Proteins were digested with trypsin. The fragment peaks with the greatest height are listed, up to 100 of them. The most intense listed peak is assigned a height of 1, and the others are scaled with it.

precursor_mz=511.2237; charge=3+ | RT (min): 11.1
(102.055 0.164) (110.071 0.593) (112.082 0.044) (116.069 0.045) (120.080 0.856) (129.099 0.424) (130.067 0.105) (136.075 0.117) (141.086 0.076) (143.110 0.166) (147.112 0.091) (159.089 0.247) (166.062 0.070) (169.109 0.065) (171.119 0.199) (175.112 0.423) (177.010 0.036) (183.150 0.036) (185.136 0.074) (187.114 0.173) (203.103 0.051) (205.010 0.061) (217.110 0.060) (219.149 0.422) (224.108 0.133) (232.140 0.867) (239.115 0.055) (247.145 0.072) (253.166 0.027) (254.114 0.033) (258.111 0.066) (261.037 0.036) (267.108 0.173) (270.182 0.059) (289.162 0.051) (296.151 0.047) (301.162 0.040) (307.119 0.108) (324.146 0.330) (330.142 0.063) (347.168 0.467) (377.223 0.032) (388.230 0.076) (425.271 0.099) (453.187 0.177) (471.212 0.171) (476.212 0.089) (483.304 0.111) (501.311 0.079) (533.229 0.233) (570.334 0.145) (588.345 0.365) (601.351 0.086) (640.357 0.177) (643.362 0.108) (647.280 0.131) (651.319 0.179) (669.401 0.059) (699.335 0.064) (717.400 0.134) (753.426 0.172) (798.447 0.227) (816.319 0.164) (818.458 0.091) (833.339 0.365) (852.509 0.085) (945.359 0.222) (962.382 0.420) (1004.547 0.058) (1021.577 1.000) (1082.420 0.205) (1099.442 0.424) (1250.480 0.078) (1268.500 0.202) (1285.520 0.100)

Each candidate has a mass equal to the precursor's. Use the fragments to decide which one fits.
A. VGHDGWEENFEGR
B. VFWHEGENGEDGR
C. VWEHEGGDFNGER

Option B, VFWHEGENGEDGR. b and y ions with a match: 1 for A, 11 for B and 0 for C.

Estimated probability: 0.99
Labelled peaks: 102.055 (imm(E)), 110.071 (imm(H)), 120.080 (imm(F)), 219.149 (a2), 232.140 (y2), 239.115 (HE-28 internal), 247.145 (b2), 258.111 (y5-18^2), 267.108 (HE internal), 324.146 (y6^2), 330.142 (y3-17), 347.168 (y3), 453.187 (WHE internal), 471.212 (FWH internal), 476.212 (y4), 533.229 (y5), 647.280 (y6), 816.319 (y8-17), 833.339 (y8), 945.359 (y9-17), 962.382 (y9), 1082.420 (y10-17), 1099.442 (y10), 1268.500 (y11-17), 1285.520 (y11)